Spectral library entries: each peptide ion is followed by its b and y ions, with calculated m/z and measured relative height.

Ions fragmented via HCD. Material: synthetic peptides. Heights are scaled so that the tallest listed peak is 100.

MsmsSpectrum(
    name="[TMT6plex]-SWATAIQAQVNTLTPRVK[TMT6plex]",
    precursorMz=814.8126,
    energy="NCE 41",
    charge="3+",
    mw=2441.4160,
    peakList=[(317.202,64,"b1"),(364.753,9,"y4^2"),(376.276,47,"y1"),(471.819,4,"y6^2"),(475.344,14,"y2"),(503.282,41,"b2"),(574.319,48,"b3"),(579.364,5,"y8^2"),(628.898,4,"y9^2"),(675.366,56,"b4"),(746.403,100,"b5"),(792.475,5,"y12^2"),(829.546,10,"y5"),(859.488,47,"b6"),(942.630,8,"y6"),(987.546,17,"b7"),(1043.677,9,"y7"),(1058.583,9,"b8"),(1157.720,16,"y8"),(1186.642,6,"b9"),(1256.789,9,"y9"),(1384.847,7,"y10"),(1455.885,9,"y11"),(1583.943,5,"y12")]
)

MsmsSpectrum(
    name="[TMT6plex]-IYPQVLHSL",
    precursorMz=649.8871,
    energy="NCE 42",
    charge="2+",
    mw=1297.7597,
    peakList=[(110.071,100,"imm(H)"),(132.102,2,"y1"),(219.134,3,"y2"),(343.254,37,"b1"),(356.193,12,"y3"),(506.318,68,"b2"),(603.370,3,"b3"),(731.429,43,"b4"),(830.497,20,"b5"),(943.581,5,"b6")]
)

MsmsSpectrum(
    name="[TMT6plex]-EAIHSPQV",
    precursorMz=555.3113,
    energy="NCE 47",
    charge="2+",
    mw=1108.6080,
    peakList=[(118.086,1,"y1"),(246.145,6,"y2"),(340.700,8,"b4^2"),(343.198,8,"y3"),(359.213,40,"b1"),(384.216,7,"b5^2"),(430.250,100,"b2"),(432.742,2,"b6^2"),(543.334,77,"b3"),(680.393,7,"b4"),(767.425,1,"b5")]
)

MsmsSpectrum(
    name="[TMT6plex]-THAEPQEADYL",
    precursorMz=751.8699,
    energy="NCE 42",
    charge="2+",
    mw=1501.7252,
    peakList=[(132.102,2,"y1"),(295.165,9,"y2"),(331.218,28,"b1"),(383.208,37,"b5^2"),(447.238,13,"b6^2"),(468.277,67,"b2"),(511.759,5,"b7^2"),(539.314,58,"b3"),(668.357,100,"b4"),(765.409,3,"b5"),(893.468,4,"b6"),(1022.510,2,"b7"),(1208.574,2,"b9")]
)

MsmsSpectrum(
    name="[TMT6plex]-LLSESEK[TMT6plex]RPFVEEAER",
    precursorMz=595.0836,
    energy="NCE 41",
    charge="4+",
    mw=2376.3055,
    peakList=[(175.119,100,"y1"),(304.162,4,"y2"),(343.254,34,"b1"),(375.199,29,"y3"),(456.338,23,"b2"),(467.954,8,"b8^3"),(488.740,3,"y8^2"),(497.282,16,"y10^3"),(500.305,2,"b9^3"),(504.241,20,"y4"),(543.370,18,"b3"),(549.327,5,"b10^3"),(566.791,2,"y9^2"),(569.307,13,"y12^3"),(582.350,4,"b11^3"),(623.376,11,"b7^2"),(625.364,15,"b12^3"),(633.284,23,"y5"),(641.332,5,"y14^3"),(668.379,26,"b13^3"),(672.413,21,"b4"),(679.027,8,"y15^3"),(692.058,7,"b14^3"),(701.427,2,"b8^2"),(732.352,17,"y6"),(735.072,13,"b15^3"),(745.420,3,"y10^2"),(759.445,8,"b5"),(809.941,1,"y11^2"),(853.457,3,"y12^2"),(879.421,8,"y7"),(888.488,9,"b6"),(917.978,2,"y13^2"),(937.543,1,"b12^2"),(961.495,5,"y14^2"),(976.473,33,"y8"),(1002.064,3,"b13^2"),(1018.036,4,"y15^2")]
)

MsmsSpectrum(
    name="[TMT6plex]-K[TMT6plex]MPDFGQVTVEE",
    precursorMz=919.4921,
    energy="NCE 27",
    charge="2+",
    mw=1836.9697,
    peakList=[(277.103,11,"y2"),(376.171,4,"y3"),(477.219,6,"y4"),(567.823,4,"b6^2"),(576.288,1,"y5"),(587.428,11,"b1"),(631.852,58,"b7^2"),(681.386,80,"b8^2"),(718.469,13,"b2"),(731.910,100,"b9^2"),(761.368,2,"y7"),(781.444,53,"b10^2"),(845.966,53,"b11^2"),(908.436,2,"y8"),(930.548,13,"b4"),(1077.617,3,"b5"),(1120.516,2,"y10"),(1134.638,3,"b6"),(1262.697,6,"b7"),(1361.765,6,"b8"),(1462.813,2,"b9")]
)

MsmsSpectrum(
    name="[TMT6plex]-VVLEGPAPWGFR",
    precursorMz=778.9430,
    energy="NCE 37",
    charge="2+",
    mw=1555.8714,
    peakList=[(175.119,28,"y1"),(322.187,4,"y2"),(329.239,100,"b1"),(379.209,7,"y3"),(428.307,74,"b2"),(541.391,39,"b3"),(565.288,3,"y4"),(662.341,20,"y5"),(670.434,44,"b4"),(727.455,37,"b5"),(733.378,3,"y6"),(824.508,6,"b6"),(830.431,21,"y7"),(887.452,97,"y8"),(895.545,51,"b7"),(1016.495,37,"y9"),(1129.579,47,"y10"),(1178.677,3,"b9"),(1228.647,78,"y11"),(1235.699,4,"b10")]
)

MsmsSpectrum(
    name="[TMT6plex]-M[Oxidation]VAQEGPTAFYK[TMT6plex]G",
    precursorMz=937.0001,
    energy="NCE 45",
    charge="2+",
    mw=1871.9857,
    peakList=[(377.206,74,"b1"),(433.297,95,"y2"),(476.274,21,"b2"),(547.311,14,"b3"),(596.361,100,"y3"),(675.370,10,"b4"),(743.429,68,"y4"),(804.412,4,"b5"),(814.466,47,"y5"),(861.434,5,"b6"),(915.514,11,"y6"),(1012.567,22,"y7"),(1069.588,31,"y8"),(1198.631,10,"y9"),(1326.689,3,"y10"),(1397.726,4,"y11")]
)

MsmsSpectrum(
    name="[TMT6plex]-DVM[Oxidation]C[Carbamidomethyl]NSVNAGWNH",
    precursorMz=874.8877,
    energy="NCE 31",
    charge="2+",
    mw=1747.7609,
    peakList=[(156.077,100,"y1"),(270.120,71,"y2"),(345.197,21,"b1"),(444.266,17,"b2"),(456.199,12,"y3"),(513.220,26,"y4"),(584.258,15,"y5"),(591.301,9,"b3"),(698.300,13,"y6"),(751.332,5,"b4"),(797.369,4,"y7"),(865.375,7,"b5"),(884.401,2,"y8"),(952.407,12,"b6"),(998.444,1,"y9"),(1051.475,15,"b7"),(1165.518,13,"b8"),(1236.555,10,"b9"),(1293.577,12,"b10"),(1479.656,5,"b11"),(1593.699,4,"b12")]
)

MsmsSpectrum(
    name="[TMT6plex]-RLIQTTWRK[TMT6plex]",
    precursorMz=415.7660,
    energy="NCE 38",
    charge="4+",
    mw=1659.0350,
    peakList=[(193.639,26,"b1^2"),(250.181,8,"b2^2"),(266.692,4,"y2^2"),(306.723,8,"b3^2"),(359.732,9,"y3^2"),(370.753,22,"b4^2"),(376.276,100,"y1"),(410.256,10,"y4^2"),(421.276,17,"b5^2"),(428.929,5,"b8^3"),(460.779,32,"y5^2"),(471.800,23,"b6^2"),(499.355,5,"b2"),(524.809,50,"y6^2"),(564.840,8,"b7^2"),(581.351,11,"y7^2"),(612.439,4,"b3"),(637.893,10,"y8^2")]
)

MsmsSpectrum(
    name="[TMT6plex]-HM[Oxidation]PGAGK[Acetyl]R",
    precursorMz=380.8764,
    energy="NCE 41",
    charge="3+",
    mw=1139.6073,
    peakList=[(175.119,28,"y1"),(184.118,23,"b1^2"),(257.636,11,"b2^2"),(367.229,100,"b1"),(402.246,15,"y3"),(473.283,21,"y4"),(514.265,10,"b2"),(530.305,44,"y5"),(627.357,27,"y6")]
)

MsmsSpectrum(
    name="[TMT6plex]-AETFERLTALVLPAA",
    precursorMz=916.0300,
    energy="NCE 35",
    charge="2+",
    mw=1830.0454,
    peakList=[(161.092,4,"y2"),(258.145,62,"y3"),(301.207,8,"b1"),(371.229,12,"y4"),(430.250,6,"b2"),(531.298,3,"b3"),(538.801,2,"b7^2"),(589.324,4,"b8^2"),(624.843,27,"b9^2"),(678.366,4,"b4"),(681.385,87,"b10^2"),(730.919,100,"b11^2"),(787.461,62,"b12^2"),(807.409,5,"b5"),(835.988,8,"b13^2"),(871.506,9,"b14^2"),(963.510,2,"b6"),(1024.651,2,"y10"),(1248.679,4,"b9"),(1300.762,2,"y12"),(1361.763,12,"b10"),(1401.810,3,"y13"),(1460.831,16,"b11"),(1530.853,2,"y14"),(1573.915,14,"b12")]
)